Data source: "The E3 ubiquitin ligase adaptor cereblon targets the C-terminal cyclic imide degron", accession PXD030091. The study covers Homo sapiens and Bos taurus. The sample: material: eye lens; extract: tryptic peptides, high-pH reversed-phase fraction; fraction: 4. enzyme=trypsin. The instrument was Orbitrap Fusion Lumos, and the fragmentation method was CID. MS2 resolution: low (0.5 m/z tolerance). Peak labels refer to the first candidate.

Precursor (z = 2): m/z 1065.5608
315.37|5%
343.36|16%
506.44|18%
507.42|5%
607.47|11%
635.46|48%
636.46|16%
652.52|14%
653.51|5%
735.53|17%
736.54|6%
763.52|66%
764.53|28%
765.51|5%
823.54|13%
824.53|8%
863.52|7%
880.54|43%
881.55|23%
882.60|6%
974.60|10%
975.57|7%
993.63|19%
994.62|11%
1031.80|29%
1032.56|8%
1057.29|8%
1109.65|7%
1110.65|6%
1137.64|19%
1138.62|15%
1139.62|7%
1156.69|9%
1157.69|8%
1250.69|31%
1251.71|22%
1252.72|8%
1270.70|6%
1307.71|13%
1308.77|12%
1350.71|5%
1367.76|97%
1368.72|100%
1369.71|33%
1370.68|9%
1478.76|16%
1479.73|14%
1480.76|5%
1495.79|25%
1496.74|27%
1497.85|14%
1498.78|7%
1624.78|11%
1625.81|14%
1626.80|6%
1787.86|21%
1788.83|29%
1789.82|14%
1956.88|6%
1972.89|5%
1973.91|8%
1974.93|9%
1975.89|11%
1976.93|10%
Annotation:
y(11) M+1	1368.72
y(11)	1367.76
b(4)	763.52
b(3)	635.46
y(7)	880.54
b(8)	1250.69
y(14) M+1	1788.83
b(4) M+1	764.53
y(12) M+1	1496.74
y(12)	1495.79
y(7) M+1	881.55
b(8) M+1	1251.71
y(14)	1787.86
b(7)	1137.64
y(8)	993.63
b(2)	506.44
a(4)	735.53
b(1)	343.36
y(12)-NH3	1478.76
b(3) M+1	636.46
b(7) M+1	1138.62
y(12)-NH3 M+1	1479.73
y(13) M+1	1625.81
b(9)	1307.71
y(6)	823.54
b(9) M+1	1308.77
y(8) M+1	994.62
y(13)	1624.78
a(3)	607.47
b(6)	974.60
y(9)	1156.69
y(9) M+1	1157.69
y(6) M+1	824.53
a(7)	1109.65
y(7)-NH3	863.52
y(10)	1270.70
a(1)	315.37
y(11)-NH3	1350.71
b(2) M+1	507.42
ID: (tmt)-IYEQPNYLGPQYFLR
Probability correct: 99%
Monoisotopic mass: 2129.1149 Da
Share of listed intensity explained: 78%
Protein match: Gamma-crystallin D (CRYGD, P08209)
Protein positions: 45-59
Protein's organism: Bos taurus
Neutral mass: 2129.107 Da